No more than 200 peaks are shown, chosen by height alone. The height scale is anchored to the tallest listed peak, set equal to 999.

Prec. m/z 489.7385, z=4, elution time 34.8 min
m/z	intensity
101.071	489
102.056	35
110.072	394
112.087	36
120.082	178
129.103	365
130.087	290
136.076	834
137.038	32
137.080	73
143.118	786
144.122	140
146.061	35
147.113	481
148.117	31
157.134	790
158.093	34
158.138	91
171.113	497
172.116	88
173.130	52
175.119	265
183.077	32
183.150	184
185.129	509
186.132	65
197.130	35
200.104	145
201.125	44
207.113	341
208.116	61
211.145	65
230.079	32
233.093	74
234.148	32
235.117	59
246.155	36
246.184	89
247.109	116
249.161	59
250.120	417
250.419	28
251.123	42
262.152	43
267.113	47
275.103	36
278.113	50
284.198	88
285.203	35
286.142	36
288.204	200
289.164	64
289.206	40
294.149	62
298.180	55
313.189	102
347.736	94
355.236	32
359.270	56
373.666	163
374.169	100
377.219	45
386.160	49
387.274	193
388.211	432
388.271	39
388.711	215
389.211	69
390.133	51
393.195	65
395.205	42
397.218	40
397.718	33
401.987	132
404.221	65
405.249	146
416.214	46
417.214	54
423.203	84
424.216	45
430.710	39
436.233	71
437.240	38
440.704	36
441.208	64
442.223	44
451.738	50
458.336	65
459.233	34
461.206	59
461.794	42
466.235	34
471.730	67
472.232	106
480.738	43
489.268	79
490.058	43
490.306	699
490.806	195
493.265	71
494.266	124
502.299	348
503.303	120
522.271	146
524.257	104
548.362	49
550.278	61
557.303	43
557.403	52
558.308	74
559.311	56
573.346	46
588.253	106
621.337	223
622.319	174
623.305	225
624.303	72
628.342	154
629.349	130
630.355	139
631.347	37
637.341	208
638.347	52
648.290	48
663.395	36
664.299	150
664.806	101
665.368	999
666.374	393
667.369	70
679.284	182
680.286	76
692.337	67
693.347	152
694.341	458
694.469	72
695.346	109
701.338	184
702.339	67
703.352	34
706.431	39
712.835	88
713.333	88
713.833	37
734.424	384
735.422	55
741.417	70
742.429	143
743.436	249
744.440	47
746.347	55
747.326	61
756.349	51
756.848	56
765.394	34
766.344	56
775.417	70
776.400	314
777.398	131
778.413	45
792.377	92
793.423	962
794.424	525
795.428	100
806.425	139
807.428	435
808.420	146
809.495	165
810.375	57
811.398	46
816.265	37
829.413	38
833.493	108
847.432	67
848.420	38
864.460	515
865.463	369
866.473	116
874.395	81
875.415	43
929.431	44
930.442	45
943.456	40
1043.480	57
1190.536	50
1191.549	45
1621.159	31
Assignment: AYPLSPHFNHLGNDMSR (prob. 90%)
Modified residues: none; Formula: C86H126N26O25S; Matched intensity: 14%; Backbone bonds with an ion: 11 of 16; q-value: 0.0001; Protein's organism: Saccharomyces cerevisiae; Measured neutral mass: 1954.925 Da; Order taken from the database: A1-L4, G12-D14
Explained peaks: 136.076 is Y immonium, 110.072 is H immonium, 207.113 is a2, 175.119 is y1, 679.284 is y6, 120.082 is F immonium, 664.299 is y11(2+), 664.806 is y11(2+) M+1, 792.377 is y7, 712.835 is y12(2+), 713.333 is y12(2+) M+1, 680.286 is y6 M+1, 137.080 is Y immonium M+1, 393.195 is y3, 747.326 is y13-18(2+), 208.116 is a2 M+1, 1043.480 is y9, 756.848 is y13(2+) M+1, 756.349 is y13(2+), 1190.536 is y10, 930.442 is y8 M+1, 1191.549 is y10 M+1, 929.431 is y8, 262.152 is y2, 713.833 is y12(2+) M+2, 112.087 is R-17 immonium, 158.093 is y1-17

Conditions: Species sampled: Saccharomyces cerevisiae. Digest: trypsin. The data were collected using HCD fragmentation.